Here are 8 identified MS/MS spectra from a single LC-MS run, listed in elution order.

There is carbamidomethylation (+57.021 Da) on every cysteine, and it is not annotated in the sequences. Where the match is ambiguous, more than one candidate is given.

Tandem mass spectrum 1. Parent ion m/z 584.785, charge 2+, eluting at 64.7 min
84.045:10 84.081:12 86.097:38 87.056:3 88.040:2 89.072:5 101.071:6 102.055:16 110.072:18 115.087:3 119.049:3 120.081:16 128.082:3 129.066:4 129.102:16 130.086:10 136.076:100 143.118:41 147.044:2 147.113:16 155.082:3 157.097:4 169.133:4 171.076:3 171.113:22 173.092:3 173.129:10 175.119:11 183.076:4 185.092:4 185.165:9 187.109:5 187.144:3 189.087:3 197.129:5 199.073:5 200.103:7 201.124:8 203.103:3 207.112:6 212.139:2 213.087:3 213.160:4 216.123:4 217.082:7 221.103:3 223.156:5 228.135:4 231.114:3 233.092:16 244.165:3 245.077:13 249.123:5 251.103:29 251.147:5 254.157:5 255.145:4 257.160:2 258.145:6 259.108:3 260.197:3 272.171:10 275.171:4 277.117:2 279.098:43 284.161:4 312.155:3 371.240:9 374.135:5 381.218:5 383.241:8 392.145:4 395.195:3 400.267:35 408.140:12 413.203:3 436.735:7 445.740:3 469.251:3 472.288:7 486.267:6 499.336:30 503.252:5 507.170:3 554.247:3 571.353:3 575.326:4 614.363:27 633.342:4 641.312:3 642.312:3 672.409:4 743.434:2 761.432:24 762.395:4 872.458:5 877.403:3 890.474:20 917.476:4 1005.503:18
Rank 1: YDEFDVPRK, almost certain
Protein match: FIP (Fungus-Induced Protein) Related (CELE_ZK813.3, Q23604)
Identified fragments:
* 147.113 = y1
* 400.267 = y3
* 499.336 = y4
* 614.363 = y5
* 761.432 = y6
* 381.218 = y6^2
* 890.474 = y7
* 445.740 = y7^2
* 1005.503 = y8
* 503.252 = y8^2
* 279.098 = b2
* 408.140 = b3
* 129.102 = y1-18
* 130.086 = y1-17
* 383.241 = y3-17
* 872.458 = y7-18
* 436.735 = y7-18^2
* 251.103 = a2
* 169.133 = internal VP-28
* 197.129 = internal VP
* 217.082 = internal DE-28
* 245.077 = internal DE
* 249.123 = internal EF-28
* 259.108 = internal EF-18
* 277.117 = internal EF
* 312.155 = internal DVP
* 374.135 = internal DEF-18
* 392.145 = internal DEF
* 507.170 = internal DEFD
* 84.045 = immonium E-18
* 84.081 = immonium K-17
* 88.040 = immonium D
* 102.055 = immonium E
* 120.081 = immonium F
* 136.076 = immonium Y

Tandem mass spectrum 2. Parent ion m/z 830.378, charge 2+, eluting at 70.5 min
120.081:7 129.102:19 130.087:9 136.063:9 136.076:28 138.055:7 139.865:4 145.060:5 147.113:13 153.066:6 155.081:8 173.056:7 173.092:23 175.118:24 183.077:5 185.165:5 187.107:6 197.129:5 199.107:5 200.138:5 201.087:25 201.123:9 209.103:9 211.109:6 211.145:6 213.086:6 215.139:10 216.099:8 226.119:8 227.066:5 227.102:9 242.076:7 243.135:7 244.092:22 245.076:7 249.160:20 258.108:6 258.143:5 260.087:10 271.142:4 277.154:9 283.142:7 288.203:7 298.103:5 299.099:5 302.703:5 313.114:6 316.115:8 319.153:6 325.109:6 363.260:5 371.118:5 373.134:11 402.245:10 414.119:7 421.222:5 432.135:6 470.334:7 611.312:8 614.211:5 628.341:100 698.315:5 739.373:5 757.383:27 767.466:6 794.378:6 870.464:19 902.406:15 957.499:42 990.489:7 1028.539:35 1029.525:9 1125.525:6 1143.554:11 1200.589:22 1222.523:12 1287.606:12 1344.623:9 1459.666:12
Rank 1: AEN[Deamidated]GSGDASLEPENLR, almost certain
Protein match: Heterogeneous nuclear ribonucleoprotein A1 (hrpa-1, Q22037)
Identified fragments:
* 175.118 = y1
* 288.203 = y2
* 402.245 = y3
* 628.341 = y5
* 757.383 = y6
* 870.464 = y7
* 957.499 = y8
* 1028.539 = y9
* 1143.554 = y10
* 1200.589 = y11
* 1287.606 = y12
* 1344.623 = y13
* 1459.666 = y14
* 201.087 = b2
* 316.115 = b3
* 373.134 = b4
* 611.312 = y5-17
* 739.373 = y6-18
* 183.077 = b2-18
* 298.103 = b3-18
* 614.211 = b7-18
* 173.092 = a2
* 145.060 = internal GS
* 173.056 = internal N[Deamidated]G
* 199.107 = internal EP-28
* 201.123 = internal SL
* 215.139 = internal LE-28
* 216.099 = internal EN-28
* 227.066 = internal EN[Deamidated]-18
* 227.102 = internal EP
* 242.076 = internal N[Deamidated]GS-18
* 243.135 = internal LE
* 244.092 = internal EN
* 245.076 = internal EN[Deamidated]
* 260.087 = internal N[Deamidated]GS

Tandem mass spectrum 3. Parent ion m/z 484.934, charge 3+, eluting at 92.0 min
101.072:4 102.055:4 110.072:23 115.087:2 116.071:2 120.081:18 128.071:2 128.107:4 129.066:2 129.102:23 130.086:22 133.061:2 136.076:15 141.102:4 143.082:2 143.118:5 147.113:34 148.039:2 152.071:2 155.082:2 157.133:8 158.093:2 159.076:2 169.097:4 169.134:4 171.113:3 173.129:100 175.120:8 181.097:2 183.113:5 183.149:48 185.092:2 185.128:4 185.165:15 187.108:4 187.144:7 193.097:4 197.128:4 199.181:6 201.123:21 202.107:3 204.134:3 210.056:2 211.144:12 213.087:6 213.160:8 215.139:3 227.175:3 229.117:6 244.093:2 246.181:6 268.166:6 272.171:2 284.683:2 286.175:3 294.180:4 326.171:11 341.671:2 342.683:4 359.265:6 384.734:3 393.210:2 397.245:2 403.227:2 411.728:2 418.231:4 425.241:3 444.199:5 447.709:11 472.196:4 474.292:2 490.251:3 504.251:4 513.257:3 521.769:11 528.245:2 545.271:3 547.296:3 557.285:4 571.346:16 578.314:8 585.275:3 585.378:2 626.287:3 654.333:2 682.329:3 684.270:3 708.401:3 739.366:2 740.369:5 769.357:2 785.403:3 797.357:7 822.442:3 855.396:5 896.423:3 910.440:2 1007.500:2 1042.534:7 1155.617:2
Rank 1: SLPLGYNHPDLVK, almost certain
Protein match: Probable 4-aminobutyrate aminotransferase, mitochondrial (gta-1, Q21217)
Identified fragments:
* 147.113 = y1
* 246.181 = y2
* 359.265 = y3
* 474.292 = y4
* 571.346 = y5
* 286.175 = y5^2
* 708.401 = y6
* 822.442 = y7
* 411.728 = y7^2
* 1042.534 = y9
* 521.769 = y9^2
* 1155.617 = y10
* 578.314 = y10^2
* 201.123 = b2
* 490.251 = b9^2
* 129.102 = y1-18
* 130.086 = y1-17
* 513.257 = y9-17^2
* 183.113 = b2-18
* 173.129 = a2
* 143.118 = internal LG-28
* 171.113 = internal LG
* 183.149 = internal LP-28
* 185.092 = internal PD-28
* 185.165 = internal LV-28
* 211.144 = internal LP
* 213.087 = internal PD
* 213.160 = internal LV
* 229.117 = internal DL
* 268.166 = internal PLG
* 326.171 = internal PDL
* 425.241 = internal PDLV
* 472.196 = internal GYNH
* 545.271 = internal PLGYN
* 682.329 = internal PLGYNH
* 110.072 = immonium H
* 136.076 = immonium Y

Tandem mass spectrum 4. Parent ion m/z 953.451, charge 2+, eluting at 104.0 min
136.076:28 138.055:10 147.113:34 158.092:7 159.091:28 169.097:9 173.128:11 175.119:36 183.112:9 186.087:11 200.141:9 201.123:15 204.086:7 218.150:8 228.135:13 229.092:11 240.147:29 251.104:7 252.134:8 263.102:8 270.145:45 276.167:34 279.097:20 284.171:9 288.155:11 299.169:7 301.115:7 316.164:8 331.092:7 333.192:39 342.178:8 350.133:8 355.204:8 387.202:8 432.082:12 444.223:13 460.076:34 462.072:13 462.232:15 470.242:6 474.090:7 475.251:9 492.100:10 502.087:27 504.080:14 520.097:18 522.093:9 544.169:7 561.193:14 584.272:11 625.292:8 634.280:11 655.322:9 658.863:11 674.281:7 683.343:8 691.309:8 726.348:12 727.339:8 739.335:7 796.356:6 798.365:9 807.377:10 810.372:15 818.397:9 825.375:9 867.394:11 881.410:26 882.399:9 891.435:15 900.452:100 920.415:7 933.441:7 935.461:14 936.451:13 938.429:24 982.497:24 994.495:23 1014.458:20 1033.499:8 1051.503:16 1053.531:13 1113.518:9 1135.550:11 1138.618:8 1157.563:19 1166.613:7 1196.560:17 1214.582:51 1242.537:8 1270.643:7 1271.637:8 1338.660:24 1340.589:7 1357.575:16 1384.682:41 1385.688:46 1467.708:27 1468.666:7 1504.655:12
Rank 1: ISSIFDEVSEAHDDAAAK picked at isotope +1, almost certain
Protein match: Incenp-like protein ICP-1 (icp-1, G5EE37)
Identified fragments:
* 147.113 = y1
* 218.150 = y2
* 475.251 = y5
* 727.339 = y7
* 1014.458 = y10
* 1113.518 = y11
* 1357.575 = y13
* 1504.655 = y14
* 201.123 = b2
* 288.155 = b3
* 200.141 = y2-18
* 183.112 = b2-18
* 270.145 = b3-18
* 173.128 = a2

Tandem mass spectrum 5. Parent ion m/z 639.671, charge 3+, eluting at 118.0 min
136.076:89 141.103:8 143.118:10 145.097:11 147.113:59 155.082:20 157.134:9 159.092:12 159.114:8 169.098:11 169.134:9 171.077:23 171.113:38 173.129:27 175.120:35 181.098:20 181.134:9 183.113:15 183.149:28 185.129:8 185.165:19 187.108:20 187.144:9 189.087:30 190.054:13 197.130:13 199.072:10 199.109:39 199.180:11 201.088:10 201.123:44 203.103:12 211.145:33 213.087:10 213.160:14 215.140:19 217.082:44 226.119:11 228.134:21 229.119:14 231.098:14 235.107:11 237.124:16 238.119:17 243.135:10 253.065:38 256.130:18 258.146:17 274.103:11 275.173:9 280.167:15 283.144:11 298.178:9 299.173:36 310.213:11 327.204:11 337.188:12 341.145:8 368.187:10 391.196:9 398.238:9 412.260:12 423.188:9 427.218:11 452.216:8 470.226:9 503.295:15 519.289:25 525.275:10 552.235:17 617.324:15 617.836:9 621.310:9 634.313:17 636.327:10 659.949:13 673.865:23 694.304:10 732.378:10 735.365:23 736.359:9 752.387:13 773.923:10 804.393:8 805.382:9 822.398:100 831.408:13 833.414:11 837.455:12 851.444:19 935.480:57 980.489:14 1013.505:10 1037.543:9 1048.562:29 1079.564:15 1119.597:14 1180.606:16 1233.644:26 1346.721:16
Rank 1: TDGPTVINALISTDSERK, almost certain
Protein match: 2-hydroxyacyl-CoA lyase (hacl-1, Q17474)
Identified fragments:
* 147.113 = y1
* 519.289 = y4
* 634.313 = y5
* 735.365 = y6
* 368.187 = y6^2
* 822.398 = y7
* 935.480 = y8
* 1048.562 = y9
* 1119.597 = y10
* 1233.644 = y11
* 617.324 = y11^2
* 1346.721 = y12
* 673.865 = y12^2
* 773.923 = y14^2
* 217.082 = b2
* 274.103 = b3
* 804.393 = y7-18
* 199.072 = b2-18
* 189.087 = a2
* 238.119 = internal GPT-18
* 256.130 = internal GPT
* 280.167 = internal PTV-18
* 298.178 = internal PTV
* 299.173 = internal INA
* 327.204 = internal VIN
* 398.238 = internal VINA

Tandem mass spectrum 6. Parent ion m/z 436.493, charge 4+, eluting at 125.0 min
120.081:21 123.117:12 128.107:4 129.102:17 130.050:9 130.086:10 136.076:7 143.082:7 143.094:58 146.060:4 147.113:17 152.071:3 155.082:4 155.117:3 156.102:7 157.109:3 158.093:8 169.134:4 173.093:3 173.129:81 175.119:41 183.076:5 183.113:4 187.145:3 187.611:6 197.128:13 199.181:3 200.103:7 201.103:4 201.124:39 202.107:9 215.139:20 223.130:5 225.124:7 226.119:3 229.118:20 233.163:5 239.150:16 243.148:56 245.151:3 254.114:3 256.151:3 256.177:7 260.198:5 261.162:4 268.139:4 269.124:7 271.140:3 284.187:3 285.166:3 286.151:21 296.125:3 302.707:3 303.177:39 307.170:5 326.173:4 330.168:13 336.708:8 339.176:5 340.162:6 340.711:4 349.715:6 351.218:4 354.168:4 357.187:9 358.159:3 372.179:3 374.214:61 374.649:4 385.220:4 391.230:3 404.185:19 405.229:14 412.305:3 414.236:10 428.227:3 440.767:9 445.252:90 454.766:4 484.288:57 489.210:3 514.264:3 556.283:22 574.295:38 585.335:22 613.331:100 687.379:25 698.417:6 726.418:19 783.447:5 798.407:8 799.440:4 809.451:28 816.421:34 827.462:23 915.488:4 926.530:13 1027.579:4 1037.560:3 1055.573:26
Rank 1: VRIDEITVELEAAQR picked at isotope +1, almost certain
Protein match: Paramyosin (unc-15, P10567)
Identified fragments:
* 175.119 = y1
* 303.177 = y2
* 374.214 = y3
* 187.611 = y3^2
* 445.252 = y4
* 223.130 = y4^2
* 574.295 = y5
* 687.379 = y6
* 816.421 = y7
* 915.488 = y8
* 256.177 = b2
* 484.288 = b4
* 613.331 = b5
* 307.170 = b5^2
* 726.418 = b6
* 827.462 = b7
* 414.236 = b7^2
* 926.530 = b8
* 1055.573 = b9
* 157.109 = y1-18
* 158.093 = y1-17
* 285.166 = y2-18
* 286.151 = y2-17
* 357.187 = y3-17
* 428.227 = y4-17
* 556.283 = y5-18
* 798.407 = y7-18
* 239.150 = b2-17
* 809.451 = b7-18
* 405.229 = b7-18^2
* 454.766 = b8-18^2
* 1037.560 = b9-18
* 585.335 = a5
* 698.417 = a6
* 1027.579 = a9
* 143.082 = internal AA
* 173.129 = internal TV-28
* 183.113 = internal TV-18
* 187.145 = internal IT-28
* 197.128 = internal IT-18
* 200.103 = internal AQ
* 201.124 = internal TV
* 215.139 = internal IT
* 229.118 = internal ID
* 271.140 = internal AAQ
* 330.168 = internal TVE
* 354.168 = internal ELE-18
* 358.159 = internal IDE
* 372.179 = internal ELE
* 385.220 = internal RID
* 514.264 = internal RIDE

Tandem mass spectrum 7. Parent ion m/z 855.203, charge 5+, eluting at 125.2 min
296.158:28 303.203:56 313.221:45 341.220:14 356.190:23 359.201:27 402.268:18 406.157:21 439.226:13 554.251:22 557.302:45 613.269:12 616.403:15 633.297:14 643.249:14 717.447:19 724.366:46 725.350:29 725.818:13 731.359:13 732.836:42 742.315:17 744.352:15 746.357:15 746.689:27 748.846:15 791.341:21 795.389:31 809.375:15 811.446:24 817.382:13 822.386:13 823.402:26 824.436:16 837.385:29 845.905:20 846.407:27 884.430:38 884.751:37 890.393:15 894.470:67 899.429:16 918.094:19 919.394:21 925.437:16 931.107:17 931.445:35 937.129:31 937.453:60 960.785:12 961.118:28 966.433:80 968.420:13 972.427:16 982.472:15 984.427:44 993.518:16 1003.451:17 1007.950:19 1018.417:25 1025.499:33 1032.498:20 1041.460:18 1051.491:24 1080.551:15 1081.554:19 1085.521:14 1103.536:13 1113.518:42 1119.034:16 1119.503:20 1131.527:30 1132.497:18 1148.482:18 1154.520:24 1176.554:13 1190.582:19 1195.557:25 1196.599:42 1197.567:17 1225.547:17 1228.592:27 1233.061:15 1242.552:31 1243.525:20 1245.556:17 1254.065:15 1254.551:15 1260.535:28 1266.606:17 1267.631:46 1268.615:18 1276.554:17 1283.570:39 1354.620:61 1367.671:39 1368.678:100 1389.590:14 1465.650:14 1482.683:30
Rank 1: EIAAEHGFEFEEAGTSVIDHHNYDQTLDSGDHTTLVVGK picked at isotope +3, highly likely
Protein match: Dolichyl-diphosphooligosaccharide--protein glycosyltransferase 48 kDa subunit (ostb-1, P45971)
Identified fragments:
* 303.203 = y3
* 402.268 = y4
* 616.403 = y6
* 717.447 = y7
* 557.302 = y11^2
* 1119.034 = y20^2
* 746.357 = y20^3
* 1176.554 = y21^2
* 822.386 = y22^3
* 884.430 = y24^3
* 918.094 = y25^3
* 937.129 = y26^3
* 960.785 = y27^3
* 984.427 = b9
* 1131.527 = b10
* 1260.535 = b11
* 1389.590 = b12
* 1367.671 = y25-18^2
* 296.158 = b3-18
* 633.297 = b6-18
* 837.385 = b8-18
* 966.433 = b9-18
* 1113.518 = b10-18
* 1242.552 = b11-18
* 1007.950 = b19-18^2
* 1283.570 = b23-18^2
* 406.157 = internal EFE
* 746.689 = y20^3 13C
* 961.118 = y27^3 13C

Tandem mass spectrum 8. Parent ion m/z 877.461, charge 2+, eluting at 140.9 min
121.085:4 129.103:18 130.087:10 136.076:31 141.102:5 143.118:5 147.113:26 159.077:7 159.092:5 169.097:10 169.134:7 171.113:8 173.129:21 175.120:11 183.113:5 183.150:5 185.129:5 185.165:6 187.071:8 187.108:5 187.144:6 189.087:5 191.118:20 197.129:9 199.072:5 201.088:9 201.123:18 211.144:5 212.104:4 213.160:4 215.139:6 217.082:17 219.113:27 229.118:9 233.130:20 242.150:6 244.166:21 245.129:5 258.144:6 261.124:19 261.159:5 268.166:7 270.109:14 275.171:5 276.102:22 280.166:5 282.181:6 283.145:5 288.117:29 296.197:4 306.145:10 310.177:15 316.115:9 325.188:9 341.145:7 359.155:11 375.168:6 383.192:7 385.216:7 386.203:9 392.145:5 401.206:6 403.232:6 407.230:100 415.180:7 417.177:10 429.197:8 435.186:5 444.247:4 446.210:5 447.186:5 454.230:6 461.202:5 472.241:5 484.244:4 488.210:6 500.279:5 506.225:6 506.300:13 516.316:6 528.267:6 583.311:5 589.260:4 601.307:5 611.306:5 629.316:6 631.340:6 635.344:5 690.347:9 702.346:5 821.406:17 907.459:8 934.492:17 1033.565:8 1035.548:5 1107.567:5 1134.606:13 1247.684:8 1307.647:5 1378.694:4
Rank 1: FASEALTVIGEEVPYK picked at isotope +1, almost certain
Identified fragments:
* 147.113 = y1
* 310.177 = y2
* 407.230 = y3
* 506.300 = y4
* 635.344 = y5
* 821.406 = y7
* 934.492 = y8
* 1033.565 = y9
* 1134.606 = y10
* 1247.684 = y11
* 219.113 = b2
* 306.145 = b3
* 435.186 = b4
* 506.225 = b5
* 129.103 = y1-18
* 130.087 = y1-17
* 417.177 = b4-18
* 488.210 = b5-18
* 702.346 = b7-18
* 191.118 = a2
* 270.109 = internal ASE-18
* 288.117 = internal ASE
* 316.115 = internal GEE
* 359.155 = internal ASEA
* 401.206 = internal SEAL
* 415.180 = internal GEEV
* 429.197 = internal IGEE
* 136.076 = immonium Y

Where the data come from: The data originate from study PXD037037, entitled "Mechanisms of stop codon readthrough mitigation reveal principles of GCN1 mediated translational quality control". The study's record names Caenorhabditis elegans and Homo sapiens. The peptides come from proteins digested with trypsin. Spectra were recorded on Q Exactive HF using HCD fragmentation.